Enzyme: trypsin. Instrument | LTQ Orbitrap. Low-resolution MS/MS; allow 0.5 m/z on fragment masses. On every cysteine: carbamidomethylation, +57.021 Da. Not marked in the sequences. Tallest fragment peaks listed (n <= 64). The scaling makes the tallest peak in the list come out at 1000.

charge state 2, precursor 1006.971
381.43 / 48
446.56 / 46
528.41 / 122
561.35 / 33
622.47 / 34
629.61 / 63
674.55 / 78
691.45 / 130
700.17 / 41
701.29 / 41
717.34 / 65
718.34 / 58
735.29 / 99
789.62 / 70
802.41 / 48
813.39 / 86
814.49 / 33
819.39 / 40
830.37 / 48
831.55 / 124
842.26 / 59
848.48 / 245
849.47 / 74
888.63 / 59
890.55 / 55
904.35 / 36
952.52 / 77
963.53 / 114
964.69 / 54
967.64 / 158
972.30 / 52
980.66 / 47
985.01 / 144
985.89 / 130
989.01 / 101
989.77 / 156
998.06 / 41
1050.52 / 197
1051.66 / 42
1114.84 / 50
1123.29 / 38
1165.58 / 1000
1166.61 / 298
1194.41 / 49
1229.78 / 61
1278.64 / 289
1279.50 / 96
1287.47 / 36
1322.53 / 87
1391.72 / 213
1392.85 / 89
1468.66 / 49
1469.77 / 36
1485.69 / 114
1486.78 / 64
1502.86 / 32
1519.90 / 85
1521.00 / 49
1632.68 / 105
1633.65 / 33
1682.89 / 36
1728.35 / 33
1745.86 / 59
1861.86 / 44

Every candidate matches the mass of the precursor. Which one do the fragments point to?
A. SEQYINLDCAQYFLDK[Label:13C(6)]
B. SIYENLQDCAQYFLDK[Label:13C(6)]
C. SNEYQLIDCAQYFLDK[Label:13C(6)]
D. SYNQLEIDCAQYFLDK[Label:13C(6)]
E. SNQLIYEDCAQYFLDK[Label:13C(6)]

C, which is SNEYQLIDCAQYFLDK[Label:13C(6)]. In terms of matched b and y ions, the counts are 18 for A, 16 for B, 22 for C, 18 for D and 16 for E.

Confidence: 0.99
Fragment ions: 381.43 is y3+; 528.41 is y4+; 691.45 is y5+; 819.39 is y6+; 890.55 is y7+; 1050.52 is y8+; 1165.58 is y9+; 1278.64 is y10+; 1391.72 is y11+; 1519.90 is y12+; 1682.89 is y13+; 735.29 is b6+; 848.48 is b7+; 963.53 is b8+; 1194.41 is b10+; 1322.53 is b11+; 1485.69 is b12+; 1632.68 is b13+; 1745.86 is b14+; 802.41 is y6-NH3+; 1502.86 is y12-NH3+; 717.34 is b6-H2O+; 830.37 is b7-H2O+; 831.55 is b7-NH3+; 1468.66 is b12-NH3+; 998.06 is p-H2O++; 849.47 is b7+ isotope; 964.69 is b8+ isotope; 1051.66 is y8+ isotope; 1166.61 is y9+ isotope; 1279.50 is y10+ isotope; 1392.85 is y11+ isotope; 1469.77 is b12-NH3+ isotope; 1486.78 is b12+ isotope; 1521.00 is y12+ isotope; 1633.65 is b13+ isotope